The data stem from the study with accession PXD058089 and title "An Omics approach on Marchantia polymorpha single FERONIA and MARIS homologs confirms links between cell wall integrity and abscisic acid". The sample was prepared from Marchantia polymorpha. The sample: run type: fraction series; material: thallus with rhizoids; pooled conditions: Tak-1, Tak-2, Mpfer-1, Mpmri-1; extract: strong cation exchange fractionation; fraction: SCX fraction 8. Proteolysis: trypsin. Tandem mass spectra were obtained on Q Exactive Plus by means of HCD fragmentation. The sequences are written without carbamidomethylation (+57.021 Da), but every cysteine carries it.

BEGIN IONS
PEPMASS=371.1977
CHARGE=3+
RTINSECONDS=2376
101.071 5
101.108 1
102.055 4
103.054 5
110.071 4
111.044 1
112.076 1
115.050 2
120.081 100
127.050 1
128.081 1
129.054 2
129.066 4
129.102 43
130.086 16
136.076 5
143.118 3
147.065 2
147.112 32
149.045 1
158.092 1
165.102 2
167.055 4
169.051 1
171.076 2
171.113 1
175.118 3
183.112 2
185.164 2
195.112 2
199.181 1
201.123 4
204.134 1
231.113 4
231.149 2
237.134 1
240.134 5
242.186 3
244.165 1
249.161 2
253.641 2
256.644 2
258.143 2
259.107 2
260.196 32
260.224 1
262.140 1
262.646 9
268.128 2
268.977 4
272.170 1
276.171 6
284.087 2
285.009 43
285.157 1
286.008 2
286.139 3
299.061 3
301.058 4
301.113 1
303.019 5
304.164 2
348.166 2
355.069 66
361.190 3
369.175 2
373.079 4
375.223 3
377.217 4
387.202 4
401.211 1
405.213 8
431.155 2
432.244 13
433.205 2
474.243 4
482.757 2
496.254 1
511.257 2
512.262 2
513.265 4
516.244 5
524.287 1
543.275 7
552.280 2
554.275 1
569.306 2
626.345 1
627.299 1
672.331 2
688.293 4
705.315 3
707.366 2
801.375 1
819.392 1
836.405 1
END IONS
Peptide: FKEFQGDIK
Estimated confidence: 0.99
PTMs: none
Calculated mass: 1110.5710 Da
Error: +0.3 ppm
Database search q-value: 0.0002
Neutral mass: 1110.571 Da
Residues the ladder does not order: none
Explained peaks:
- 101.071: imm(Q)
- 101.108: imm(K)
- 102.055: imm(E)
- 120.081: imm(F)
- 129.102: y(1)-H2O
- 130.086: y(1)-NH3
- 147.112: y(1)
- 240.134: internal-KE-H2O
- 242.186: y(2)-H2O
- 258.143: internal-KE
- 260.196: y(2)
- 268.128: b(4)-NH3++
- 276.171: b(2)
- 286.139: internal-GDI
- 301.113: internal-QGD
- 375.223: y(3)
- 377.217: a(3)
- 387.202: b(3)-H2O
- 405.213: b(3)
- 432.244: y(4)
- 482.757: y(8)++
- 524.287: a(4)
- 543.275: y(5)-NH3
- 552.280: b(4)
- 707.366: y(6)
- 819.392: y(7)-NH3
- 836.405: y(7)